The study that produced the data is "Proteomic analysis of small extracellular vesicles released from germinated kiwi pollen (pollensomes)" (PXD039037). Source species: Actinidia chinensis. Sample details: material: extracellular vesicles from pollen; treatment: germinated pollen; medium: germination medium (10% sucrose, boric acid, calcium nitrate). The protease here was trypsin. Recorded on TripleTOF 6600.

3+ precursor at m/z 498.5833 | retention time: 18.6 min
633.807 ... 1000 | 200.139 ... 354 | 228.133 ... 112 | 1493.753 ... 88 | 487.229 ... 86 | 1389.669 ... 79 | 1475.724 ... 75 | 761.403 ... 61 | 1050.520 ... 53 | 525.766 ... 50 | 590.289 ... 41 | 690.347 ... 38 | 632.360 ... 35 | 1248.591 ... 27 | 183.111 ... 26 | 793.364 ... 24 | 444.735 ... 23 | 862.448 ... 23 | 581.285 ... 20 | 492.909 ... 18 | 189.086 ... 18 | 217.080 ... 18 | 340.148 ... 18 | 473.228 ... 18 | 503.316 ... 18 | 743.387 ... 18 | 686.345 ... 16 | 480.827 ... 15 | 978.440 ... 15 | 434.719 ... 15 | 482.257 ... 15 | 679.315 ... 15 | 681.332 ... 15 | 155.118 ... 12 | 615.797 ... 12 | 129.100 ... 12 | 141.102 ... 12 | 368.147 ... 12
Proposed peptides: {"NLSESTTEEDLKK": "99%"}
Theoretical neutral mass: 1492.7257 Da
Precursor error: +1.6 ppm
Explained intensity: 77%
Cleavages seen: 9 of 12
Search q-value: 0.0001
Measured neutral mass: 1492.728 Da
Order taken from the database: D10-K13
Fragment ions:
ion	m/z
int. ST	189.086
a2	200.139
int. SE	217.080
b2	228.133
y8²⁺	482.257
precursor-NH3³⁺	492.909
y4	503.316
y9²⁺	525.766
y10-H2O²⁺	581.285
y10²⁺	590.289
y5	632.360
y11²⁺	633.807
y12-H2O²⁺	681.332
y12²⁺	690.347
y6-H2O	743.387
y6	761.403
y7	862.448
y9	1050.520
y11-H2O	1248.591